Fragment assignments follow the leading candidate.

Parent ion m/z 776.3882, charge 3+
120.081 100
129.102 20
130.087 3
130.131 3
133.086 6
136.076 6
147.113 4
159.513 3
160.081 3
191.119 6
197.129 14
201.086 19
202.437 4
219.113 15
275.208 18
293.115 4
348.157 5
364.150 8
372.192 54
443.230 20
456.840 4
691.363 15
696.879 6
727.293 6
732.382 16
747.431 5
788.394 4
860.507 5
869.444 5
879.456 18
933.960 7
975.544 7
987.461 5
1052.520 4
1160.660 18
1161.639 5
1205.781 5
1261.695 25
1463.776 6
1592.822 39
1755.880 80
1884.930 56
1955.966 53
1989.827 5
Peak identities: immonium F 120.081, y1-H2O 129.102, y1-NH3 130.087, immonium Y 136.076, y1 147.113, FA-CO internal 191.119, a2 197.129, AE internal 201.086, FA internal 219.113, y2 275.208, EY internal 293.115, FAE internal 348.157, AEY internal 364.150, b3 372.192, b4 443.230, y12++ 696.879, y13++ 732.382, y6 747.431, y14-NH3++ 788.394, y7 860.507, y15-H2O++ 869.444, y16-H2O++ 933.960, y8 975.544, y10 1160.660, y11 1261.695, y13 1463.776, y14 1592.822, y15 1755.880, y16 1884.930, y17 1955.966
Peptide matches:
1. [Gln->pyro-Glu]-QIFAEYEAMTGKDIEETIKK [0.99]
Monoisotopic mass: 2326.1403 Da; Error: +1.1 ppm; Matched intensity: 88%; Bonds covered: 13 of 19; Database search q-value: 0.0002; From protein: Annexin (LOC113499683, A0A7E5W5V9); Location: 214-233; Organism: Trichoplusia ni; Observed mass: 2326.143 Da; Residues whose order the peaks leave open: Q1-F3, G11-K12, E15-I18

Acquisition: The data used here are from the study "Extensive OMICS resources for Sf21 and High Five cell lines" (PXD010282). The study covers Spodoptera frugiperda and Trichoplusia ni. Recorded for this sample: strain: High Five; material: cells; extract: tryptic peptides, high pH reversed-phase prefractionated; method: MaxQuant Andromeda peak list, HCD FTMS. Enzyme: trypsin. These are deconvoluted peaks, so an ion of higher charge, the precursor included, can appear at its 1+ m/z.